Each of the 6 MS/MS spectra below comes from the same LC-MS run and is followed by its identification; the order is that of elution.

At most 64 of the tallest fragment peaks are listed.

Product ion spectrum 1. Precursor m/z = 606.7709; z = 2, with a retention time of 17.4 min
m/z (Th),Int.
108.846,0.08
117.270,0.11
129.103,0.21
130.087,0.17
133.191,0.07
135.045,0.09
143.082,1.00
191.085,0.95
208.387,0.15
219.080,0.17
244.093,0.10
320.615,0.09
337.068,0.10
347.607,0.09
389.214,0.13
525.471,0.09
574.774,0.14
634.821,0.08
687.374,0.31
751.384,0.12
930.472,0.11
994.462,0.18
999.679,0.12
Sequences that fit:
1) SMNESM(ox)KNQK (prob. 0.90)
Molecular formula: C46H81N15O19S2 | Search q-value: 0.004 | Protein match: Plasminogen receptor (KT) (PLGRKT, Q9HBL7) | Order taken from the database: S1-M2, N3-E4, S5-K7, N8-K10
What each peak is: y1-H2O at 129.103 | y1-NH3 at 130.087 | a2 at 191.085 | b2 at 219.080 | y3 at 389.214 | precursor-CH4SO++ at 574.774 | y6-CH4SO at 687.374 | y6 at 751.384 | y8 at 994.462

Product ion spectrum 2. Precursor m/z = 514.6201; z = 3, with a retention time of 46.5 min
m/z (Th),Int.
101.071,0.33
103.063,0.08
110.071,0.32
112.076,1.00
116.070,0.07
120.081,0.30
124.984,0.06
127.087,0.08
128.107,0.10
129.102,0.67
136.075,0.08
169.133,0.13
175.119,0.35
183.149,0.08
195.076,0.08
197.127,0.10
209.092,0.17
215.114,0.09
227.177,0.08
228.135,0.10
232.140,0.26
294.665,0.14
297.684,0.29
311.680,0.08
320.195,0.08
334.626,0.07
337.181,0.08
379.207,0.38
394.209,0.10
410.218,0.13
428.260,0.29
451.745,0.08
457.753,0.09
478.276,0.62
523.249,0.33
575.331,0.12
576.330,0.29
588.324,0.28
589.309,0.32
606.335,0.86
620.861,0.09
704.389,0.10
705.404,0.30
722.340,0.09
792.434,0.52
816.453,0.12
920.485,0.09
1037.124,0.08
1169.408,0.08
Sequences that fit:
1) (ac)-PSKGPLQSVQVFGR (prob. 0.99)
Molecular formula: C69H112N20O20 | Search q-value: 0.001 | Protein match: Small ribosomal subunit protein uS9 (RPS16, P62249) | Order taken from the database: P1-L6
What each peak is: Q immonium at 101.071 | a1 at 112.076 | F immonium at 120.081 | y1 at 175.119 | b2-H2O at 209.092 | y2-NH3 at 215.114 | internal VQ at 228.135 | y2 at 232.140 | b6++ at 311.680 | y3 at 379.207 | b4-H2O at 394.209 | b8-H2O++ at 410.218 | y8-H2O++ at 451.745 | y4 at 478.276 | y5-NH3 at 589.309 | y5 at 606.335 | y6 at 705.404 | y7 at 792.434 | y8 at 920.485

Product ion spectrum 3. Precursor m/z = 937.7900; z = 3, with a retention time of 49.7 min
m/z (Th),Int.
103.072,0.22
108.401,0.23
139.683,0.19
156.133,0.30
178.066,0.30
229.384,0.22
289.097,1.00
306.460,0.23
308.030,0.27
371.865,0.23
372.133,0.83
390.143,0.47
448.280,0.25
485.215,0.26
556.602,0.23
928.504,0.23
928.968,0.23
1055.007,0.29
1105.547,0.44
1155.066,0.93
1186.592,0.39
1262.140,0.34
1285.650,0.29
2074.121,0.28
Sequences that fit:
1) C(cam)QTIVTWEEEHLVC(cam)VQKGEVPNR (prob. 0.90)
Molecular formula: C120H191N35O39S2 | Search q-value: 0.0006 | Protein match: Retinol-binding protein 5 (RBP5, P82980) | Order taken from the database: C1-Q2, W7-L12, C14-R23
What each peak is: b2 at 289.097 | b3-H2O at 372.133 | b3 at 390.143 | b4-H2O at 485.215 | y17++ at 1055.007 | y18++ at 1105.547 | y19++ at 1155.066 | y10 at 1186.592 | y21++ at 1262.140 | y11 at 1285.650

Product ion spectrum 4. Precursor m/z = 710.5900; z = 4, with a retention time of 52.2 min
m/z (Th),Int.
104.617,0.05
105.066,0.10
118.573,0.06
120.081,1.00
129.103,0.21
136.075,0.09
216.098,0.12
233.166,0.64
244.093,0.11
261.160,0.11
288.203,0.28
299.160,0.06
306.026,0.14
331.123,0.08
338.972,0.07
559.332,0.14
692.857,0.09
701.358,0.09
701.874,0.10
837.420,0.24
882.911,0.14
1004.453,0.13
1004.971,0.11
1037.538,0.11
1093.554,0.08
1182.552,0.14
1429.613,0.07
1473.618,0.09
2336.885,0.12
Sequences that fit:
1) FLSQDQINEYKEC(cam)FSLYDKQQR (prob. 0.90)
Molecular formula: C125H187N33O41S | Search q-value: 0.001 | Protein match: Calmodulin-like protein 4 (CALML4, Q96GE6) | Order taken from the database: F1-L2, S3-Q4, D5-F14, S15-L16, Y17-D18, K19-R22
What each peak is: F immonium at 120.081 | Y immonium at 136.075 | internal SQ at 216.098 | a2 at 233.166 | internal QD at 244.093 | b2 at 261.160 | internal SQD at 331.123 | y4 at 559.332 | y6 at 837.420 | y8 at 1037.538 | y18++ at 1182.552

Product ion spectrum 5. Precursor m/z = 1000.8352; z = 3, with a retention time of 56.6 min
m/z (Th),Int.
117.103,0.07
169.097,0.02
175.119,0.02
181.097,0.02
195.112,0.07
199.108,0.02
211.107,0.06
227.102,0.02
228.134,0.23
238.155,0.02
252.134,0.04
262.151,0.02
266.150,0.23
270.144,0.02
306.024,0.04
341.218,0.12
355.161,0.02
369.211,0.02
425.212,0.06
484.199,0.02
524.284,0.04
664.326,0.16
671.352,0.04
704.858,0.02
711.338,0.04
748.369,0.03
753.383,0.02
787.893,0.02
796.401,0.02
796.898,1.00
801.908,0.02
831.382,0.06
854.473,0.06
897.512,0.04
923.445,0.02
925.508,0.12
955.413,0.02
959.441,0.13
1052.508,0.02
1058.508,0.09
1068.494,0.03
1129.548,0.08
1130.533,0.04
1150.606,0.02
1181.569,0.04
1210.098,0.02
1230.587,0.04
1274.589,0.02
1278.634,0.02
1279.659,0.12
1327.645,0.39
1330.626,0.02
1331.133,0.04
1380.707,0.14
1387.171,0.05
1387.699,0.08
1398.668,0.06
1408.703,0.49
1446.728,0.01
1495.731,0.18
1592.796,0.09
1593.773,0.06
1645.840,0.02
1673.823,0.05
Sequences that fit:
1) VQLLEDRAPGAEEPPAPTAVQC(cam)FVYSR (prob. 0.99)
Molecular formula: C132H206N36O42S | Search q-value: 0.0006 | Protein match: Gamma-glutamylaminecyclotransferase (GGACT, Q9BVM4) | Order taken from the database: V1-Q2, L4-R7, P9-A11
What each peak is: internal AP at 169.097 | y1 at 175.119 | internal PT-H2O at 181.097 | internal PP at 195.112 | internal PT at 199.108 | b2-NH3 at 211.107 | internal EP at 227.102 | b2 at 228.134 | internal APT-H2O at 252.134 | y2 at 262.151 | internal PPA at 266.150 | internal APT at 270.144 | b3 at 341.218 | internal PGAE at 355.161 | internal PTAV at 369.211 | y3 at 425.212 | internal PGAEE at 484.199 | y4 at 524.284 | y11++ at 664.326 | y5 at 671.352 | b13++ at 704.858 | y13++ at 748.369 | b14++ at 753.383 | y14-H2O++ at 787.893 | y14++ at 796.898 | b15++ at 801.908 | y6 at 831.382 | b7 at 854.473 | a8 at 897.512 | b8 at 925.508 | y7 at 959.441 | y8 at 1058.508 | y9 at 1129.548 | b11 at 1150.606 | y10 at 1230.587 | b12 at 1279.659 | y11 at 1327.645 | y24++ at 1330.626 | y24++ isotope at 1331.133 | a13 at 1380.707 | y25++ at 1387.171 | y12 at 1398.668 | b13 at 1408.703 | y13 at 1495.731 | y14 at 1592.796

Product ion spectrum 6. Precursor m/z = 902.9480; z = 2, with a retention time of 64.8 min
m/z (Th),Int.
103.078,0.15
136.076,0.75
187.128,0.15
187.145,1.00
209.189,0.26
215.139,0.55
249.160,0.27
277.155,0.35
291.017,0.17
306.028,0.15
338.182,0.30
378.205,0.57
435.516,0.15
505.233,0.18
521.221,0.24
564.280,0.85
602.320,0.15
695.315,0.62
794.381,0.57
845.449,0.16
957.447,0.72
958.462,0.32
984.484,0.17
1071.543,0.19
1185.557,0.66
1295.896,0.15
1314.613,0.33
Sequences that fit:
1) TIYLEDIYVMPEYR (prob. 0.99)
Molecular formula: C84H125N17O25S | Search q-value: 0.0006 | Protein match: Thialysine N-epsilon-acetyltransferase (SAT2, Q96F10) | Order taken from the database: T1-I2, D6-I7, P11-E12, Y13-R14
What each peak is: Y immonium at 136.076 | a2 at 187.145 | b2 at 215.139 | internal IY-CO at 249.160 | internal IY at 277.155 | y2 at 338.182 | b3 at 378.205 | internal YLED at 521.221 | y4 at 564.280 | b5-H2O at 602.320 | y5 at 695.315 | y6 at 794.381 | y7 at 957.447 | y9 at 1185.557 | y10 at 1314.613

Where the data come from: Sample species: Homo sapiens. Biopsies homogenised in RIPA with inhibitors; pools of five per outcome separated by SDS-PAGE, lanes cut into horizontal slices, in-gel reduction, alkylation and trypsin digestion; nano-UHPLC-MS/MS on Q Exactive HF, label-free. Sample conditions: run type: fraction series; material: kidney cortex biopsy, pooled; fraction: gel slice 22. The proteins had been digested by trypsin. Acquisition instrument: Q Exactive HF.